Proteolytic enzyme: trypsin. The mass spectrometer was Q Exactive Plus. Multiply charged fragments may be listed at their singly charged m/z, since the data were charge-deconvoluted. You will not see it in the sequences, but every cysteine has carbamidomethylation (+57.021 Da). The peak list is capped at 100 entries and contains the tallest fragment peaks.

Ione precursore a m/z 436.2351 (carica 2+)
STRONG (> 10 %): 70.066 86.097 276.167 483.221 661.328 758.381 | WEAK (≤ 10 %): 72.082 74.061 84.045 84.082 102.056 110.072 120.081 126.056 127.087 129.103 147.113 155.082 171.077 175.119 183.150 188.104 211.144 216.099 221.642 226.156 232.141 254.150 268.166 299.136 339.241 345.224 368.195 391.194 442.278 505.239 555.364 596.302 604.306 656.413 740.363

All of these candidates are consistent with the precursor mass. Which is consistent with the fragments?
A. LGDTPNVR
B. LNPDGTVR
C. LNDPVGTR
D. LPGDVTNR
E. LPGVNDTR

Answer E: LPGVNDTR. How many b and y ions match? 2 for A, 2 for B, 4 for C, 6 for D and 10 for E.

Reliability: 0.99
Annotated peaks: [(70.066, "imm. P"), (72.082, "imm. V"), (74.061, "imm. T"), (86.097, "imm. L/I"), (127.087, "int PG-CO"), (155.082, "int PG"), (175.119, "y1+"), (183.150, "a2+"), (211.144, "b2+"), (254.150, "int PGV"), (268.166, "b3+"), (276.167, "y2+"), (368.195, "int PGVN"), (391.194, "y3+"), (483.221, "int PGVND"), (505.239, "y4+"), (596.302, "b6+"), (604.306, "y5+"), (661.328, "y6+"), (740.363, "y7-H2O+"), (758.381, "y7+")]